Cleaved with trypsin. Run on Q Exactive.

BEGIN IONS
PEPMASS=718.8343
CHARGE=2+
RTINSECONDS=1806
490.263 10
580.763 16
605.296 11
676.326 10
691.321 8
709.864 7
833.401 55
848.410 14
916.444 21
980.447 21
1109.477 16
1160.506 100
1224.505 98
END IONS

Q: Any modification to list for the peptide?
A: Yes, namely oxidation on M5.

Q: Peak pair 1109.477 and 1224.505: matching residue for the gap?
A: For a gap of 115.028, the match is aspartate (D), with residue mass 115.027.

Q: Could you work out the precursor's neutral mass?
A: The expression (m/z − 1.00728) × 2 evaluates to 1435.654 Da.

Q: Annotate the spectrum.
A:
y4: 490.263
y5: 605.296
y7: 833.401
y8: 980.447
y9: 1109.477
y10: 1224.505
y8-CH4SO: 916.444
y10-CH4SO: 1160.506

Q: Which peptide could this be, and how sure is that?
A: IVDEM[Oxidation]LDDDTVR - 99%

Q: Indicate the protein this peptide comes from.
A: Pentatricopeptide repeat-containing protein At3g49240, mitochondrial (EMB1796, Q9M3A8), residues 511 to 522; the same sequence is also encoded elsewhere (other genes: 1).